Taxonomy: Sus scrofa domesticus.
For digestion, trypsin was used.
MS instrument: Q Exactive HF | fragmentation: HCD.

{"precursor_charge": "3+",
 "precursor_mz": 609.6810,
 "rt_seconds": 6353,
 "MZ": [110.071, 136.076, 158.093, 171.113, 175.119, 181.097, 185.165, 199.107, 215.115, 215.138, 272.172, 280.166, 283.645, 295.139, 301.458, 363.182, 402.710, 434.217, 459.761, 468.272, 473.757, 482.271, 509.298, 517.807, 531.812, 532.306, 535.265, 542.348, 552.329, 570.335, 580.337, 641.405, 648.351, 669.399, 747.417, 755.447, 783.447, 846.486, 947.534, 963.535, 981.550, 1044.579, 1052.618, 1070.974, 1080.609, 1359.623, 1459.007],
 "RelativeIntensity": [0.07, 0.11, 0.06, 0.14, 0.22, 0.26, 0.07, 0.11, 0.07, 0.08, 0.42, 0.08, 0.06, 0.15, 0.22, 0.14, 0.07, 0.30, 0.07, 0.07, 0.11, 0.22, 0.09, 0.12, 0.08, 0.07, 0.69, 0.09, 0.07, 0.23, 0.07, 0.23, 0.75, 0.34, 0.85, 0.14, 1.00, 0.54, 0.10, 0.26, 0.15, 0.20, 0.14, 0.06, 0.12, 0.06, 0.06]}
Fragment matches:
- 158.093: y1-NH3
- 171.113: int(PT-CO)
- 175.119: y1
- 181.097: int(PT-H2O)
- 199.107: int(PT)
- 215.115: y2-NH3
- 215.138: int(LT)
- 363.182: y3
- 434.217: y4
- 482.271: b9-H2O++
- 531.812: b10-H2O++
- 535.265: y5
- 552.329: b5-H2O
- 570.335: b5
- 641.405: a6
- 648.351: y6
- 669.399: b6
- 747.417: y7
- 755.447: a7
- 783.447: b7
- 846.486: y8
- 947.534: y9
- 963.535: b9-H2O
- 981.550: b9
- 1044.579: y10
- 1052.618: a10
- 1080.609: b10
Putative IDs:
1. IRVNSVNPTVVLTAMGR (very strong, 99%)
Explained intensity: 78% | Bond coverage: 11 of 16 | Order not shown by the fragments: I1-S5, M15-G16